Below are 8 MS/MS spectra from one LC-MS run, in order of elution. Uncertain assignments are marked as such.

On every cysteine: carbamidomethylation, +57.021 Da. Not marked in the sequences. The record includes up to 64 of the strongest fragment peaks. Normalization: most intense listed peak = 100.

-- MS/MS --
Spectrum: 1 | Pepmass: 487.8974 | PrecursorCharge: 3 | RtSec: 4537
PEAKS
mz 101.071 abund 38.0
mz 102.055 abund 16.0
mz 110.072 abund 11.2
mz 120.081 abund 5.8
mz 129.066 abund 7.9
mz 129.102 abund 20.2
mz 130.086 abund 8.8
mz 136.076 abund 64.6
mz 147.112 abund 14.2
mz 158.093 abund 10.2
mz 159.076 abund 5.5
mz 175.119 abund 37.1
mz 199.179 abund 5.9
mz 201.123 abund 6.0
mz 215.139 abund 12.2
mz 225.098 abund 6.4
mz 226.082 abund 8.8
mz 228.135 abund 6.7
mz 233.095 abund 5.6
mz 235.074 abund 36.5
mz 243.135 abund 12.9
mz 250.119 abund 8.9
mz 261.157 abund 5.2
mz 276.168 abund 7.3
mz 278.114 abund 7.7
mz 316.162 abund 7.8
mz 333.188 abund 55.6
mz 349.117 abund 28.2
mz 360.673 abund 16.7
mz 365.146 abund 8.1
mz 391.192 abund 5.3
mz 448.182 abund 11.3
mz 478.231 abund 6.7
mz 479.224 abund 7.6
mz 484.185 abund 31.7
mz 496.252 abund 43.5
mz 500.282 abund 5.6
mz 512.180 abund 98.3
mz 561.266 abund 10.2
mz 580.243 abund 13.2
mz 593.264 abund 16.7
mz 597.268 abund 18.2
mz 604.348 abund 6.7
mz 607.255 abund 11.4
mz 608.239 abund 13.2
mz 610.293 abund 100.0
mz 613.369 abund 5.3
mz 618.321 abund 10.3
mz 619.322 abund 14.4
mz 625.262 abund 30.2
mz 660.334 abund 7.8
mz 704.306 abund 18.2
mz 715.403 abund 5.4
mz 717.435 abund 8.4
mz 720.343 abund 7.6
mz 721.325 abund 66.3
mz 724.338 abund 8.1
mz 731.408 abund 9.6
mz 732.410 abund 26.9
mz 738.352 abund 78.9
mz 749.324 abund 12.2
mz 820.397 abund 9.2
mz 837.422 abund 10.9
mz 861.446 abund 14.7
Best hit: M[+15.9949]SNYLVQNYGTR
Match confidence: 0.99
Modifications: oxidation on M1
Chemical formula: C62H96N18O21S
Protein match: Glycerol-3-phosphate dehydrogenase, mitochondrial (GUT2, P32191)
Precursor neutral mass: 1460.670 Da
Peak identities:
101.071 immonium Q
136.076 immonium Y
158.093 y1-17
159.076 int. GT
175.119 y1
228.135 int. VQ
235.074 b2
250.119 int. NY-28
276.168 y2
278.114 int. NY
316.162 y3-17
333.188 y3
349.117 b3
360.673 y6-18(2+)
365.146 int. SNY
448.182 b4-64
478.231 int. SNYL
479.224 y4-17
484.185 a4
496.252 y4
512.180 b4
561.266 b5-64
593.264 y5-17
597.268 a5
607.255 b5-18
608.239 b5-17
610.293 y5
625.262 b5
660.334 b6-64
720.343 y6-18
721.325 y6-17
724.338 b6
738.352 y6
820.397 y7-17
837.422 y7

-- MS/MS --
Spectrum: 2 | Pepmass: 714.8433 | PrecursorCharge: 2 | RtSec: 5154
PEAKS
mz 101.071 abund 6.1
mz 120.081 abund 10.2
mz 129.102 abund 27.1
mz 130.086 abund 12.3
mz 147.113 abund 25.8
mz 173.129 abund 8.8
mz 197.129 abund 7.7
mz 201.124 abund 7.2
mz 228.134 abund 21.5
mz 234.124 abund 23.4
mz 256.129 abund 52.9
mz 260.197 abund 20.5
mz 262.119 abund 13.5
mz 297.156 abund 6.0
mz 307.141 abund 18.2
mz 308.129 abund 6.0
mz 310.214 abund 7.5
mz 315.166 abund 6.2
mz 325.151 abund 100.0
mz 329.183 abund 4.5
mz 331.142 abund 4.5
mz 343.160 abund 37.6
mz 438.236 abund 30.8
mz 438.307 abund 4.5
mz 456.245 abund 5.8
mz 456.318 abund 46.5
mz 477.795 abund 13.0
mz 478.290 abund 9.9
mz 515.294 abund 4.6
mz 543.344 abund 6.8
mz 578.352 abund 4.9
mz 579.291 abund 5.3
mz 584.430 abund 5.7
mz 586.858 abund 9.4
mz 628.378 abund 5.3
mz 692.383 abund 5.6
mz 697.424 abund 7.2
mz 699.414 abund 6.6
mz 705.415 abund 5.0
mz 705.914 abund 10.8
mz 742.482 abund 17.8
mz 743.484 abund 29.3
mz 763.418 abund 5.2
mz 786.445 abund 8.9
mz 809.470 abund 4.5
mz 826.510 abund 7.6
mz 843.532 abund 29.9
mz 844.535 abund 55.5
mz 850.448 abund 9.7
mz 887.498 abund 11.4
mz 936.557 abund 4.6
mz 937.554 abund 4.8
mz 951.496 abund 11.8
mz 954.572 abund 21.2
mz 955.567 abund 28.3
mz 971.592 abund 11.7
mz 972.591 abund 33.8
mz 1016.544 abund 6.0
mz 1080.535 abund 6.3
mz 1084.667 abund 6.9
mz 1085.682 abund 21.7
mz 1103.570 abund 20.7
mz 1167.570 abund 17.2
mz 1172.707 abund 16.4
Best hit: NFSETSALAM[+15.9949]SVR
Match confidence: 0.90
Modifications: oxidation on M10
Chemical formula: C59H97N17O22S
Protein match: Large ribosomal subunit protein mL44 (MRPL3, P36516)
Precursor neutral mass: 1427.672 Da
Peak identities:
120.081 immonium F
234.124 a2
262.119 b2
331.142 b3-18
515.294 y5-64
579.291 y5
628.378 y6-64
692.383 y6
699.414 y7-64
763.418 y7
786.445 y8-64
850.448 y8
887.498 y9-64
951.496 y9
1016.544 y10-64
1080.535 y10
1103.570 y11-64
1167.570 y11

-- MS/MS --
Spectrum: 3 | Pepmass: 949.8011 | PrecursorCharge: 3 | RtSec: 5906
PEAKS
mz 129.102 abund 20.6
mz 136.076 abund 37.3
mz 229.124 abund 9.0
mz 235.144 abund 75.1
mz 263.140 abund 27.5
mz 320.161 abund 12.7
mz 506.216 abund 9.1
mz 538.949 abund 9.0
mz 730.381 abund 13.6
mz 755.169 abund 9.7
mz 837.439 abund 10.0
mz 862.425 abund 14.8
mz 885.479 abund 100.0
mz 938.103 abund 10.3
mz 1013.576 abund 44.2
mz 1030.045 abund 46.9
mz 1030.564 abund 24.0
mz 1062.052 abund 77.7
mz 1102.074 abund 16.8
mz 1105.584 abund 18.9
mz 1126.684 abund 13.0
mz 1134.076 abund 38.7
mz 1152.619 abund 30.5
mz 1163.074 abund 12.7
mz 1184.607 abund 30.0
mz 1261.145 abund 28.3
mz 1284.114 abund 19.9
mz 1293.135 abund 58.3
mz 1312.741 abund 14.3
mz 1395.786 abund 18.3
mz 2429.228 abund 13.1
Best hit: YVGCTGSPAGSHTIM[+15.9949]WLKPTVNEVAR
Match confidence: 0.90
Modifications: oxidation on M15
Chemical formula: C124H195N35O38S2
Protein match: Cytochrome c oxidase subunit 4, mitochondrial (COX4, P04037)
Precursor neutral mass: 2846.381 Da
Peak identities:
136.076 immonium Y
229.124 y4-17(2+)
235.144 a2
263.140 b2
320.161 b3
862.425 y24(3+)
885.479 y8
1013.576 y9
1062.052 y19(2+)
1105.584 y20(2+)
1134.076 y21(2+)
1184.607 y22(2+)
1261.145 y24-64(2+)
1293.135 y24(2+)
1312.741 y11

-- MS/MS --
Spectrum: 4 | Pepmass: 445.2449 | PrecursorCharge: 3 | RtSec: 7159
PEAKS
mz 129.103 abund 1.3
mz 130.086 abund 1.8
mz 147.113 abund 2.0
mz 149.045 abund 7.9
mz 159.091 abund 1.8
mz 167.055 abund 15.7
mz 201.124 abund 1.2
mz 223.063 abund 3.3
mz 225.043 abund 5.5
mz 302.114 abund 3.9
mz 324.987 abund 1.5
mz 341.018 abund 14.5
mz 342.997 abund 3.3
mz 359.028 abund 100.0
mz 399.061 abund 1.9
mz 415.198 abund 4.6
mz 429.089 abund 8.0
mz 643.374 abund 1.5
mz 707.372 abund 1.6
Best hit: WDIVLSNM[+15.9949]LVK
Match confidence: 0.90
Modifications: oxidation on M8
Chemical formula: C61H100N14O17S
Protein match: MICOS complex subunit MIC10 (MIC10, Q96VH5)
Precursor neutral mass: 1332.713 Da
Peak identities:
129.103 y1-18
130.086 y1-17
147.113 y1
159.091 immonium W
302.114 b2
415.198 b3
643.374 y6-64
707.372 y6

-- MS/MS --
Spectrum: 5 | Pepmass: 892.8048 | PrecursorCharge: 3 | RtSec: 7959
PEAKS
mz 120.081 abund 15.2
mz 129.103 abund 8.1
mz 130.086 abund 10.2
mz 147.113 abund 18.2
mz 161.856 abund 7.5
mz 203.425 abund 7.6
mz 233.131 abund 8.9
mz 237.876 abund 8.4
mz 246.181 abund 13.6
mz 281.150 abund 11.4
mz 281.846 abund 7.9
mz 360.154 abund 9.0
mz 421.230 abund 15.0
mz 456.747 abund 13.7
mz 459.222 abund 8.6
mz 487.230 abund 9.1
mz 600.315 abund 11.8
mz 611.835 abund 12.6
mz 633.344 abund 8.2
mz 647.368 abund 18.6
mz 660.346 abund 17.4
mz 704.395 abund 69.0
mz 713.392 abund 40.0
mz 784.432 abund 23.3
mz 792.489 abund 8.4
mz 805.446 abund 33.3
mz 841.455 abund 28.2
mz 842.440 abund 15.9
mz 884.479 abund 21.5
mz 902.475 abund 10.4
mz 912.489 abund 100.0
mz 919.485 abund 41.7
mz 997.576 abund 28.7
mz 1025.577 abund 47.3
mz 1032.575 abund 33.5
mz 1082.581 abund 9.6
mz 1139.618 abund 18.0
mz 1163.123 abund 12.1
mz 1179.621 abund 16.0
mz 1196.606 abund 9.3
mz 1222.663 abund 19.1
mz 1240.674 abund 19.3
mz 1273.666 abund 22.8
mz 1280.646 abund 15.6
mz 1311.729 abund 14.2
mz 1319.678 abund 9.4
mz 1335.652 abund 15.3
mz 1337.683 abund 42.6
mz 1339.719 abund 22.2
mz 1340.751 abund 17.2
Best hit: TRNDLIAGAIGGTVGTM[+15.9949]LNTPFDVVK
Match confidence: 0.99
Modifications: oxidation on M17
Chemical formula: C116H194N32O38S
Protein match: Mitochondrial 2-oxodicarboxylate carrier 2 (ODC2, Q99297)
Precursor neutral mass: 2675.393 Da
Peak identities:
120.081 immonium F
129.103 y1-18
130.086 y1-17
147.113 y1
246.181 y2
360.154 int. PFD
421.230 b8(2+)
456.747 b9(2+)
459.222 int. PFDV
487.230 b4
600.315 b5
611.835 b13-18(2+)
660.346 y12-18(2+)
704.395 y6
713.392 b6
784.432 b7
805.446 y7
841.455 b8
902.475 y8-17
912.489 b9
919.485 y8
997.576 a10
1025.577 b10
1032.575 y9
1082.581 b11
1139.618 b12
1179.621 y10
1222.663 b13-18
1240.674 b13
1280.646 y11
1319.678 y12-18
1337.683 y12
1339.719 b14

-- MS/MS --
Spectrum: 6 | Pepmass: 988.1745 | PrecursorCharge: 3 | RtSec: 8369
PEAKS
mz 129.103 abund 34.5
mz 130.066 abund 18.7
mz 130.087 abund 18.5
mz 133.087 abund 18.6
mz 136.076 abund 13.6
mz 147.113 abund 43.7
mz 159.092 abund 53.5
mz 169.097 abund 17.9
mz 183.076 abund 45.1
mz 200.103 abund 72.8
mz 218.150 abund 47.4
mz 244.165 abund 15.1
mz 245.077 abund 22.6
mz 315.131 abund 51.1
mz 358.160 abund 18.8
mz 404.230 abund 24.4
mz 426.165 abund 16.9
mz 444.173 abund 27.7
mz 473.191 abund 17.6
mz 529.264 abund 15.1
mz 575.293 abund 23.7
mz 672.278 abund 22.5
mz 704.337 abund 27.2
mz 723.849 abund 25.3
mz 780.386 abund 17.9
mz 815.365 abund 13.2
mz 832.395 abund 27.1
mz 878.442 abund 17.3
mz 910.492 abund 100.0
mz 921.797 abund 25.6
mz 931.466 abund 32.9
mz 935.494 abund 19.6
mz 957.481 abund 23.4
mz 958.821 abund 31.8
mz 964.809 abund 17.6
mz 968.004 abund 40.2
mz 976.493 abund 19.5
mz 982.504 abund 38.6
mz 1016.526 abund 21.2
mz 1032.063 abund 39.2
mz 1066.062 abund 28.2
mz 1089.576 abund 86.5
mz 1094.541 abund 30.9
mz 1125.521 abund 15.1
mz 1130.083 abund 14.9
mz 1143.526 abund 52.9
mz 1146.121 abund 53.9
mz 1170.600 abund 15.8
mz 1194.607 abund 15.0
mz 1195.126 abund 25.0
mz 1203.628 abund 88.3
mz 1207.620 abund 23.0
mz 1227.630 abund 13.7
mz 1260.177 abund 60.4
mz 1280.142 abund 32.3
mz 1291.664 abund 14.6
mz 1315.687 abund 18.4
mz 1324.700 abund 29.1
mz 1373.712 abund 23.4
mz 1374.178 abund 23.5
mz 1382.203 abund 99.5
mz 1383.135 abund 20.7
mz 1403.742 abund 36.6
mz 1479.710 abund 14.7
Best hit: AQDELDIDKDFRIPVLYVQEGNWAK
Match confidence: 0.90
Modifications: none
Chemical formula: C134H204N34O42
Protein match: Mitochondrial inner membrane m-AAA protease component YTA12 (YTA12, P40341)
Precursor neutral mass: 2961.502 Da
Peak identities:
129.103 y1-18
130.087 y1-17
136.076 immonium Y
147.113 y1
159.092 immonium W
183.076 b2-17
200.103 b2
218.150 y2
245.077 int. DE
315.131 b3
358.160 int. DEL
404.230 y3
426.165 b4-18
444.173 b4
473.191 int. DELD
575.293 y5
672.278 b6
704.337 y6
723.849 b12(2+)
780.386 b13(2+)
815.365 y7-17
832.395 y7
878.442 b15(2+)
910.492 y15(2+)
931.466 y8
968.004 y16(2+)
982.504 precursor-17(3+)
1016.526 b17(2+)
1032.063 y17(2+)
1066.062 b18(2+)
1089.576 y18(2+)
1094.541 y9
1125.521 b10-18
1130.083 b19(2+)
1143.526 b10
1146.121 y19(2+)
1194.607 b20(2+)
1195.126 y20-17(2+)
1203.628 y20(2+)
1207.620 y10
1260.177 y21(2+)
1280.142 b22(2+)
1315.687 y22-18(2+)
1324.700 y22(2+)
1373.712 y23-17(2+)
1382.203 y23(2+)
1403.742 y12

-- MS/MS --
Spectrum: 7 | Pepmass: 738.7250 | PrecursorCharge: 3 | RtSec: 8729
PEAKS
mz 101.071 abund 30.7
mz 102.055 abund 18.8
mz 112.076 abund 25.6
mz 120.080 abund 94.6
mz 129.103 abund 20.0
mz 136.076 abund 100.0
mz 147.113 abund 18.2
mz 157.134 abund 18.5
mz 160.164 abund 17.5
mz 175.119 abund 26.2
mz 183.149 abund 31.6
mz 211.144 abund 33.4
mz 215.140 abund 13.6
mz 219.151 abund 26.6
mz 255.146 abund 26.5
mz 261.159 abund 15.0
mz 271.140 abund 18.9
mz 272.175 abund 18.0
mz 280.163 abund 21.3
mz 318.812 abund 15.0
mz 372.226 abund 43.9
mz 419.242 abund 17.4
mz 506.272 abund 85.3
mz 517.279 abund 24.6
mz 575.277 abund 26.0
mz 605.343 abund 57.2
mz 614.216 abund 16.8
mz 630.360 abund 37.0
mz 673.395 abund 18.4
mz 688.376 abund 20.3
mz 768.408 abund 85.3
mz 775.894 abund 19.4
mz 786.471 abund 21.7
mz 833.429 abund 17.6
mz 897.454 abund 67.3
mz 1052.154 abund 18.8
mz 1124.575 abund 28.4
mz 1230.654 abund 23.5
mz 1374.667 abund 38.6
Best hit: FGQLALPISYNLEYVSFPR
Match confidence: 0.99
Modifications: none
Chemical formula: C106H156N24O28
Protein match: Protein FMP25, mitochondrial (FMP25, Q08023)
Precursor neutral mass: 2213.153 Da
Peak identities:
101.071 immonium Q
102.055 immonium E
120.080 immonium F
136.076 immonium Y
175.119 y1
183.149 int. LP-28
211.144 int. LP
255.146 y2-17
272.175 y2
419.242 y3
506.272 y4
517.279 b5
605.343 y5
630.360 b6
768.408 y6
897.454 y7
1124.575 y9
1374.667 y11

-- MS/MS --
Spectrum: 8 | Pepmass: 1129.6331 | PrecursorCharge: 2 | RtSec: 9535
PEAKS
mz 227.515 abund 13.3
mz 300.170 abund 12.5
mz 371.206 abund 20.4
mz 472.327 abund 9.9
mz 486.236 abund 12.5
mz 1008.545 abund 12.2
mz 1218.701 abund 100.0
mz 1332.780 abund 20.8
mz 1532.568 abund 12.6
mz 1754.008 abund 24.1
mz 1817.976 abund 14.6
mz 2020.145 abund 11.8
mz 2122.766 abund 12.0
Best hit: WLAAPM[+15.9949]LQIPIALGFFNALR
Match confidence: 0.60
Other possibilities: other (0.40)
Precursor neutral mass: 2257.252 Da
Peak identities:
300.170 b2
371.206 b3
486.236 int. PM[+15.9949]LQ
1008.545 y9
1218.701 y11
2020.145 b19-64

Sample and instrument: Taxonomy: Saccharomyces cerevisiae. The sample was digested using trypsin. Data were collected on Orbitrap Exploris 480.